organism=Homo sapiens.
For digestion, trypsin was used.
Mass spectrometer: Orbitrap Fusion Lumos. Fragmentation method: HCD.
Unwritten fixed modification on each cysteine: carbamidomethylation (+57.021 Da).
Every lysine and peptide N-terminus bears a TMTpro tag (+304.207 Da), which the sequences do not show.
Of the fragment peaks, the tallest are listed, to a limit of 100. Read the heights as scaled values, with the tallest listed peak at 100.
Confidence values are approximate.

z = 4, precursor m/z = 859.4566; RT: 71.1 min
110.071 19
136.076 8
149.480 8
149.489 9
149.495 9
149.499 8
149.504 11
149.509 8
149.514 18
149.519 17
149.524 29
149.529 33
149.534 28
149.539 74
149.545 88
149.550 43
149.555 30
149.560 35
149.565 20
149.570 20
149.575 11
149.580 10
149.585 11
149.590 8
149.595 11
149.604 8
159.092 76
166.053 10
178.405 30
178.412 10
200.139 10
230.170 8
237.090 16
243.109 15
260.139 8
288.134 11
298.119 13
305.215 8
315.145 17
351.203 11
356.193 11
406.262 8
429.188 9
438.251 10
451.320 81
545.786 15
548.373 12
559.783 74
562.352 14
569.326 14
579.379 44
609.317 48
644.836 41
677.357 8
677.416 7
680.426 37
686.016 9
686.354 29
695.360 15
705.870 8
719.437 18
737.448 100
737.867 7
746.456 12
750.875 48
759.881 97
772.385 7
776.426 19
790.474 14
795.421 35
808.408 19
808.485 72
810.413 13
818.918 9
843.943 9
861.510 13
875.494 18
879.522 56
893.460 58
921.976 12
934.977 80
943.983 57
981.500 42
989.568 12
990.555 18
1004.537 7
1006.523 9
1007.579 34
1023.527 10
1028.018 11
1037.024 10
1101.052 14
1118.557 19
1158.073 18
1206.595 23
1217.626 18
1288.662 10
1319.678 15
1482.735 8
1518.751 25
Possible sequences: {"TYPEWHVATEPVATWQNIQAAGTQK": "near certain"}
PTMs: only the fixed ones | Elemental formula: C144[13C]14H238N36[15N]4O45 | Theoretical neutral mass: 3433.7916 Da | Matched intensity: 62% | Backbone bonds with an ion: 22 of 24 | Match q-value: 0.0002 | Protein match: Deoxyguanosine kinase, mitochondrial (DGUOK, Q16854) | Precursor neutral mass: 3433.797 Da
Assigned peaks: 451.320: y1, 579.379: y2, 680.426: y3, 737.448: y4, 808.485: y5, 879.522: y6, 1007.579: y7, 406.262: b1, 569.326: b2, 795.421: b4, 981.500: b5, 1118.557: b6, 559.783: b6++, 1217.626: b7, 609.317: b7++, 1288.662: b8, 644.836: b8++, 695.360: b9++, 1518.751: b10, 759.881: b10++, 808.408: b11++, 893.460: b13++, 943.983: b14++, 1037.024: b15++, 1101.052: b16++, 1158.073: b17++, 562.352: y2-NH3, 719.437: y4-H2O, 790.474: y5-H2O, 861.510: y6-H2O, 989.568: y7-H2O, 990.555: y7-NH3, 686.354: b9-H2O++, 750.875: b10-H2O++, 934.977: b14-H2O++, 1028.018: b15-H2O++, 243.109: int QN, 260.139: int TW-CO, 288.134: int TW, 315.145: int WQ, 356.193: int QNI, 429.188: int WQN, 110.071: imm(H), 136.076: imm(Y), 159.092: imm(W), 305.215: cleaved tag